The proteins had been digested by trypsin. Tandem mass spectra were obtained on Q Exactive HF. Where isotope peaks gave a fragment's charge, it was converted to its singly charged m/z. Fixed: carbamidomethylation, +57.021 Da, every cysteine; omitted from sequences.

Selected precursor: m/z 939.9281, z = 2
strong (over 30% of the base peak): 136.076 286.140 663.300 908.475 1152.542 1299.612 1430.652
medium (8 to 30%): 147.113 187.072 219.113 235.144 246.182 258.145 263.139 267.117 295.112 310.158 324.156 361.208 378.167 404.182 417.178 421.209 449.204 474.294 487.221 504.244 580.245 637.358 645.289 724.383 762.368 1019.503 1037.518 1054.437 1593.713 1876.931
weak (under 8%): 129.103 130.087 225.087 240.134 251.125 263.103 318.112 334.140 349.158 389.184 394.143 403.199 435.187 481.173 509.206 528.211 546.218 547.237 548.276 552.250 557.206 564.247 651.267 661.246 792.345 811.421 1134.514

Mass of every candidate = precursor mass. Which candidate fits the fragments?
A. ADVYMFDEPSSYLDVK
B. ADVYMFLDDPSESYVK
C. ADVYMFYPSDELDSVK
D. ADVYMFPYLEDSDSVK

Select A (ADVYMFDEPSSYLDVK).

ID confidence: 99%
Ion assignments: 129.103 is y1-H2O; 130.087 is y1-NH3; 136.076 is imm. Y; 147.113 is y1; 187.072 is b2; 235.144 is internal-VY-CO; 246.182 is y2; 258.145 is a3; 263.103 is internal-FD; 263.139 is internal-VY; 267.117 is internal-YM-CO; 286.140 is b3; 295.112 is internal-YM; 361.208 is y3; 378.167 is internal-DVY; 394.143 is internal-MFD; 421.209 is a4; 435.187 is internal-PSSY; 449.204 is b4; 474.294 is y4; 509.206 is internal-DVYM; 548.276 is internal-PSSYL; 552.250 is a5; 557.206 is internal-YMFD; 580.245 is b5; 637.358 is y5; 663.300 is internal-PSSYLD; 724.383 is y6; 811.421 is y7; 908.475 is y8; 1019.503 is y9-H2O; 1037.518 is y9; 1152.542 is y10; 1299.612 is y11; 1430.652 is y12; 1593.713 is y13